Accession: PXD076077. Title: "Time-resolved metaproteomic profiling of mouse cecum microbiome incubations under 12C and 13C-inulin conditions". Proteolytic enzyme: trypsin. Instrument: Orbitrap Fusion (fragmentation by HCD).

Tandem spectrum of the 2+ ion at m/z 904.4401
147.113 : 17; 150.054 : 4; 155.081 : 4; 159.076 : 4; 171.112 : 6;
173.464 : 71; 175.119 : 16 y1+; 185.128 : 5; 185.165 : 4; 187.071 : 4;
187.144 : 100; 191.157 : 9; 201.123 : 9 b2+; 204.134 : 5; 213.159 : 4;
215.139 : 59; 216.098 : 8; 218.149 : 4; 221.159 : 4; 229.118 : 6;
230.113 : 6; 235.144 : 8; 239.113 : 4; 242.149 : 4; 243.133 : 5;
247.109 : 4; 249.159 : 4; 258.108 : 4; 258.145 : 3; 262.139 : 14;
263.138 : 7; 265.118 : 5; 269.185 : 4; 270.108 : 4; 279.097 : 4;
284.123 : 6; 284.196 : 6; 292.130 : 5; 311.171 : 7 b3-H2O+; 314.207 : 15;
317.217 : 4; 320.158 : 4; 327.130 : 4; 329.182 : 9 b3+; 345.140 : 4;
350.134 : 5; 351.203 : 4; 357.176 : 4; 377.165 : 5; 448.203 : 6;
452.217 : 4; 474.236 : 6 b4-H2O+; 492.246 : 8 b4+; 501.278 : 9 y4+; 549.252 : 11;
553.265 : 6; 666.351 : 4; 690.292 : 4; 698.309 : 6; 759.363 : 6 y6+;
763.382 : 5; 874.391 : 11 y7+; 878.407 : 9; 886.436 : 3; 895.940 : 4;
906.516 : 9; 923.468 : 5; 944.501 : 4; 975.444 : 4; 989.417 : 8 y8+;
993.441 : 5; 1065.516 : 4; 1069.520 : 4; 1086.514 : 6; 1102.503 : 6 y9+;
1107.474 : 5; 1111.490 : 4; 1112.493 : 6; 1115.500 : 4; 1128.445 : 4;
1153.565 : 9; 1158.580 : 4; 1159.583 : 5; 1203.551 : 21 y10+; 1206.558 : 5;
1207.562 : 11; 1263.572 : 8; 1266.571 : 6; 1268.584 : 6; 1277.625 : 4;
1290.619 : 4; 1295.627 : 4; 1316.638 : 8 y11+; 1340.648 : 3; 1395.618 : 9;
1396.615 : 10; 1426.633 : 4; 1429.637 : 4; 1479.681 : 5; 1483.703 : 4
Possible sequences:
1. LSQYITLDDEEPTQR (prob. 99%)
Modifications: none | Explained intensity: 15% | Bonds covered: 10 of 14 | Observed mass: 1806.866 Da | Residues whose order the peaks leave open: L1-S2, P12-Q14